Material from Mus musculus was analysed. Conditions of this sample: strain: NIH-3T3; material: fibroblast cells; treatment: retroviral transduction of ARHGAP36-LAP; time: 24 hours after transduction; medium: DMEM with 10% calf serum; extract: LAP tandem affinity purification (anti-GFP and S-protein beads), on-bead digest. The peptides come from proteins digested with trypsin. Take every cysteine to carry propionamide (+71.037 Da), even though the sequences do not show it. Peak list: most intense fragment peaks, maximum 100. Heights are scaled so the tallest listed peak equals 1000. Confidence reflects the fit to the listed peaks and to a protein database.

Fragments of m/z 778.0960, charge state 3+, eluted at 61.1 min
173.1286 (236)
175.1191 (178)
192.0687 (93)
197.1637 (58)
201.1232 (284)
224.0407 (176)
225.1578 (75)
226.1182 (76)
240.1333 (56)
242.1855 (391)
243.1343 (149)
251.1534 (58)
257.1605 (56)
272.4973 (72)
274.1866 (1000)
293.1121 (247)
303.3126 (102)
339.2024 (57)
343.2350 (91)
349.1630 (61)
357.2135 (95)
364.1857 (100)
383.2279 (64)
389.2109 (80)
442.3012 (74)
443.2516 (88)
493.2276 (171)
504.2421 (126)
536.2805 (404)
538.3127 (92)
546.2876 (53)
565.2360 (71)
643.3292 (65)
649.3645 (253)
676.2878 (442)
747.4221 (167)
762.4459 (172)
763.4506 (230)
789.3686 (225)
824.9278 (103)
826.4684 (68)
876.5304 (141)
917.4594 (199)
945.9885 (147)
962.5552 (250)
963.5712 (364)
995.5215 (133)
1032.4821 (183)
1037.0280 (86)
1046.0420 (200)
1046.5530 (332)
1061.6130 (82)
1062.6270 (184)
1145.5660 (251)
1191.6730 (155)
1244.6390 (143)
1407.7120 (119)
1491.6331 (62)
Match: LKTVLELQYVLDKLGDDDVR
ID confidence: 0.99
Monoisotopic mass: 2331.2686 Da | Precursor mass error: -1.0 ppm | Explained intensity: 59% | Backbone bonds with an ion: 15 of 19 | Protein: Caprin-1 (Caprin1, Q60865) | Protein positions: 144-163 | Protein's organism: Mus musculus | Measured neutral mass: 2331.266 Da
Assigned peaks:
274.19	y2
676.29	y6
242.19	b2
1046.55	y18 2+ isotope
201.12	int(TV)
1145.57	y10
173.13	int(TV-CO)
763.45	b13-H2O 2+
789.37	y7
1046.04	y18 2+
917.46	y8
1032.48	y9
175.12	y1
243.13	int(LE)
945.99	y16 2+
1244.64	y11
995.52	y17 2+
504.24	y4
1407.71	y12
824.93	y14 2+
357.21	int(LDK)
343.24	b3
443.25	int(TVLE)
1037.03	y18-H2O 2+
389.21	y3
225.16	b2-NH3
442.30	b4
257.16	y2-NH3